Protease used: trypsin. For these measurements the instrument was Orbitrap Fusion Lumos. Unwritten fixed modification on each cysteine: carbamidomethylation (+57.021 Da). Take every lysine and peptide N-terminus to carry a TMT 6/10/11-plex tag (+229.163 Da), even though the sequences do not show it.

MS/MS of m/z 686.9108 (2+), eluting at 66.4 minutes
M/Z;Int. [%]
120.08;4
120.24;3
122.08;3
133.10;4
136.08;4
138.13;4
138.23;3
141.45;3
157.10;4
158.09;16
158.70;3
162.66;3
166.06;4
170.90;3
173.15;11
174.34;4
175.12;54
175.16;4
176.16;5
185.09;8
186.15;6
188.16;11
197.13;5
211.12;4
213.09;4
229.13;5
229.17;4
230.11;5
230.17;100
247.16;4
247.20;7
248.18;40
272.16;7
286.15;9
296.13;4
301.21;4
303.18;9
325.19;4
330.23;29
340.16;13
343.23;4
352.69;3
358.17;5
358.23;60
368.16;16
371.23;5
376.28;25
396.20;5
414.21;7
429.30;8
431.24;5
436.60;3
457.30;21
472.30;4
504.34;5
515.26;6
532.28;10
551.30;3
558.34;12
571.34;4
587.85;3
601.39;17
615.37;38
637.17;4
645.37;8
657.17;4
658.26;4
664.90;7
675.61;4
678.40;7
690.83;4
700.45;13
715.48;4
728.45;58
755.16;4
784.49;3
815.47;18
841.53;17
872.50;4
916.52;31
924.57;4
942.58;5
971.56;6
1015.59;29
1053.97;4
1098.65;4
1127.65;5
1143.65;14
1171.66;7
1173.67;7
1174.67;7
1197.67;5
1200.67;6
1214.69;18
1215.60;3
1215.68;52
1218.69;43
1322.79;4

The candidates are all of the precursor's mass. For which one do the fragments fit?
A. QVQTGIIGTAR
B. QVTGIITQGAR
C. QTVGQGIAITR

The answer is QVTGIITQGAR, option B.

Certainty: confident
Annotated peaks:
m/z 175.12: y1
m/z 303.18: y3
m/z 431.24: y4
m/z 532.28: y5
m/z 645.37: y6
m/z 815.47: y8
m/z 916.52: y9
m/z 1015.59: y10
m/z 358.23: b1
m/z 457.30: b2
m/z 558.34: b3
m/z 615.37: b4
m/z 728.45: b5
m/z 841.53: b6
m/z 942.58: b7
m/z 1127.65: b9
m/z 158.09: y1-NH3
m/z 229.13: y2-NH3
m/z 286.15: y3-NH3
m/z 414.21: y4-NH3
m/z 515.26: y5-NH3
m/z 924.57: b7-H2O
m/z 330.23: a1
m/z 429.30: a2
m/z 700.45: a5
m/z 678.40: prec-NH3^2
m/z 230.11: TQ internal
m/z 272.16: TGI internal
m/z 358.17: TQGA internal
m/z 371.23: VTGI internal
m/z 230.17: tag ion